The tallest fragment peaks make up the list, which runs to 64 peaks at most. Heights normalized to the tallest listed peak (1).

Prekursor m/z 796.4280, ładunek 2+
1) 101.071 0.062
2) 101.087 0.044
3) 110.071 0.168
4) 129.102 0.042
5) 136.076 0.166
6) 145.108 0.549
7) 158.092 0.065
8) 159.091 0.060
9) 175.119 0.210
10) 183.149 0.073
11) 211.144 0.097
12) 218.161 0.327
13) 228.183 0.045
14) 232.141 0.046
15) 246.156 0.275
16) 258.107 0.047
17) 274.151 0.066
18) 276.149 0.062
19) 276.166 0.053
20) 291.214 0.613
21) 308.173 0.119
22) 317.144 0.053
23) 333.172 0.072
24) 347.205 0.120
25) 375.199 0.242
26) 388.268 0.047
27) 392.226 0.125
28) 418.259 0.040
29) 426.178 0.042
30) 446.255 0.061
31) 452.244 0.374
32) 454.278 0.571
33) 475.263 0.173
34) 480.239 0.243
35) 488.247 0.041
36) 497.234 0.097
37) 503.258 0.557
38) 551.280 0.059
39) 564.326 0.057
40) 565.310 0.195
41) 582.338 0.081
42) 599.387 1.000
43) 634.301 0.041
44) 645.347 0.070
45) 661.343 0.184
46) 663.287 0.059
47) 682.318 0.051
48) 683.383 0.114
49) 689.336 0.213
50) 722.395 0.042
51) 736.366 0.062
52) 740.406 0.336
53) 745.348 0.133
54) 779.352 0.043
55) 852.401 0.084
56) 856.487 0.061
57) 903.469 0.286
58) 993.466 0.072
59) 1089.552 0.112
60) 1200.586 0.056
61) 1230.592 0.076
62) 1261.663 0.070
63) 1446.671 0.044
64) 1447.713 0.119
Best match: (itraq4)-WGPNHAADPIITR
Confidence: 0.90
Next best: none
Modified residues: an iTRAQ 4-plex tag on the N-terminus; Chemical formula: C69[13C]3H110N21[15N]O19; Theoretical neutral mass: 1590.8389 Da; Precursor error: +1.6 ppm; Backbone bonds with an ion: 5 of 12; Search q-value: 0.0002; Source protein: ADP-ribose pyrophosphatase, mitochondrial (Nudt9, Q8BVU5); Protein positions: 165-177; Measured neutral mass: 1590.841 Da; Stretches of unproven order: G2-H5, A6-D8, P9-I11
Peak annotations: 110.07 (immonium H), 145.11 (cleaved tag), 158.09 (y1-NH3), 159.09 (immonium W), 175.12 (y1), 276.17 (y2), 497.23 (b8(2+)), 599.39 (y5), 736.37 (b5), 856.49 (y8), 993.47 (b8), 1261.66 (y12)

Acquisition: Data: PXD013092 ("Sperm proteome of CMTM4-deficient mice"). The specimen is from Mus musculus. The digesting enzyme was trypsin. Acquisition was done on Q Exactive.